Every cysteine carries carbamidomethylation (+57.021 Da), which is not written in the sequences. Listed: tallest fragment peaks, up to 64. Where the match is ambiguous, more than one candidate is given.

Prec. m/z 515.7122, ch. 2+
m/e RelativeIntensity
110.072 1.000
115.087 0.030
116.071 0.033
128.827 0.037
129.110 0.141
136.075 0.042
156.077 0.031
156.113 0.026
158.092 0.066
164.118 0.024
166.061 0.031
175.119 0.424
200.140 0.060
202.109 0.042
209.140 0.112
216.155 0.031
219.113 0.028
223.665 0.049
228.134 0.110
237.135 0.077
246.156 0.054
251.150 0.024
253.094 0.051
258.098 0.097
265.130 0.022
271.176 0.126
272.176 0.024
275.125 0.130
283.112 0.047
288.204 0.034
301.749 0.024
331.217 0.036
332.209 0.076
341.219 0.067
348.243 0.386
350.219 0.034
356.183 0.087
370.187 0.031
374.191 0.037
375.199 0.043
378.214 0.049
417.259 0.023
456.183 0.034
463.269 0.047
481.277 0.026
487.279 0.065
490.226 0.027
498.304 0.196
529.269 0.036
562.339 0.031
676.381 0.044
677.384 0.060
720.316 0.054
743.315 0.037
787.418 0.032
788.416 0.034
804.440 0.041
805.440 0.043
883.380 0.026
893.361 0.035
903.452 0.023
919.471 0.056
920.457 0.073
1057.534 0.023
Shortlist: {"M(ox)YTEDEAR": "secure"}
Elemental formula: C41H63N11O18S
Calculated monoisotopic mass: 1029.4073 Da
Backbone bonds with an ion: 6 of 7
Precursor neutral mass: 1029.410 Da
Residues the ladder does not order: T3-E4
Assignments: y_1 = 175.119, y_2 = 246.156, y_3 = 375.199, y_4 = 490.226, y_6 = 720.316, y_7 = 883.380, y_1-NH3 = 158.092, a_2 = 283.112, Y immonium = 136.075

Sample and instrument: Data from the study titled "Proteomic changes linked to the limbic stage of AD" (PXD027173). The sample is from Homo sapiens. Experimental condition: material: brain tissue, entorhinal cortex; clinical group: Alzheimer's disease (Braak stage III-IV); extract: NAS-d3 chemical acetylation, unenriched peptides (global proteome and acetylome). Digestion protease: trypsin. For these measurements the instrument was Q Exactive HF and fragmentation was done by HCD.